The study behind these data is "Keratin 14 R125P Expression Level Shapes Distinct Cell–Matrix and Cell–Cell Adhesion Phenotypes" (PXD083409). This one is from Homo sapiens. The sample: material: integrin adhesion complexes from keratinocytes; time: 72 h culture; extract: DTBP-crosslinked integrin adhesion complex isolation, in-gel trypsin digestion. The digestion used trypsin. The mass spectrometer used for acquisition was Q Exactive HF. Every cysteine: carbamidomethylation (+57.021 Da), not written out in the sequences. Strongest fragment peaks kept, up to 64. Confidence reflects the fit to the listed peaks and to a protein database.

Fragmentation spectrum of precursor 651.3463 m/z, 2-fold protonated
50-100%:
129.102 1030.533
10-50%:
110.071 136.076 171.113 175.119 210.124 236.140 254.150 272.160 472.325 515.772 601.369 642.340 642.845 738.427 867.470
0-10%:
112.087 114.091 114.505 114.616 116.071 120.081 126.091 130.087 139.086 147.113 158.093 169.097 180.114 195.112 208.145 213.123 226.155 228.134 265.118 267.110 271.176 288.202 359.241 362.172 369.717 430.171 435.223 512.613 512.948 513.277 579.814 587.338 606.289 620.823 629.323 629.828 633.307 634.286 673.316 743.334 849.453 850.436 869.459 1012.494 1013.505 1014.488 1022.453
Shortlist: {"(ac)-TKYEHELALR": "probable, 90%"}
Theoretical neutral mass: 1300.6776 Da
Precursor error: +0.4 ppm
Matched intensity: 62%
Bonds covered: 9 of 9
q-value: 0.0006
From protein: Keratin, type I cytoskeletal 16 (KRT16, P08779)
Measured neutral mass: 1300.678 Da
Order not fixed by the main ion series: none
Identified fragments: imm(H) (110.07); imm(R-NH3) (112.09); a1 (116.07); imm(Y) (136.08); y1-NH3 (158.09); y1 (175.12); b2-H2O (254.15); int. EH (267.11); y2-NH3 (271.18); b2 (272.16); y2 (288.20); y3 (359.24); y6 2+ (369.72); int. YEH (430.17); b3 (435.22); y4 (472.33); y8 2+ (515.77); y9 2+ (579.81); y5 (601.37); precursor-H2O 2+ (642.34); precursor-H2O 2+ iso1 (642.85); y6 (738.43); y7-H2O (849.45); y7-NH3 (850.44); y7 (867.47); y8-NH3 (1013.51); b8 (1014.49); y8 (1030.53)